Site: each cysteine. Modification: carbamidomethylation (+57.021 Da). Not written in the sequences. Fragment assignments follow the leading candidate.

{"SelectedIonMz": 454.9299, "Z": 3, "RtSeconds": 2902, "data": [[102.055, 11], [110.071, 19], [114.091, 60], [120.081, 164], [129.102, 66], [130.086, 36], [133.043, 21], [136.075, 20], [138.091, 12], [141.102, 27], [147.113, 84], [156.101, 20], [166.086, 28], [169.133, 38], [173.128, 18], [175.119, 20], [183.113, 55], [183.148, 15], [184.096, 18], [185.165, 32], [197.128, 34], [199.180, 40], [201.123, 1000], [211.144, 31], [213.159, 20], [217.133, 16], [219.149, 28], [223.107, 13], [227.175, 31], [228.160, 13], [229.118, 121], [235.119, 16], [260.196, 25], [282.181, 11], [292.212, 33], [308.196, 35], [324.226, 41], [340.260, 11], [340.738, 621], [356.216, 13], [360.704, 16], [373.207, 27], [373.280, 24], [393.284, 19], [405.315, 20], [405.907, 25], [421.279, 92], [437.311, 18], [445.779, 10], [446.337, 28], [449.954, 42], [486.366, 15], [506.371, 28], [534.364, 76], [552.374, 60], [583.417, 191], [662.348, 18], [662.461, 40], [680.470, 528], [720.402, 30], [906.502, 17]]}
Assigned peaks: 147.113 is y1 +K | 373.207 is y3 +PE | 720.402 is y6 +PHL | 360.704 is y6++ | 906.502 is y8 +SV | 405.907 is y11+++ +PVI | 129.102 is y1-H2O | 130.086 is y1-NH3 | 217.133 is a2 | 102.055 is Imm-E | 110.071 is Imm-H | 120.081 is Imm-F
Top hit: FPVISVPHLPEK
P(correct): 0.90
Runners-up: none close
Modifications: none | Monoisotopic mass: 1361.7707 Da | Cleavages seen: 5 of 11 | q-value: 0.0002 | From protein: Sorting nexin-18 (SNX18, Q96RF0) | Location: 327-338 | Residues the ladder does not order: P2-I4, S5-V6, P7-L9, P10-E11

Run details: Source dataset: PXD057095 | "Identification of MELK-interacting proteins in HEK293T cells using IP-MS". Sample source (organism): Homo sapiens. Sample details: strain: HEK293T; material: cell lysate; extract: anti-FLAG immunoprecipitate, 3×FLAG peptide eluate; time: 48 h after transfection. The digest was prepared with trypsin. Fragmentation: HCD; instrument: Q Exactive HF.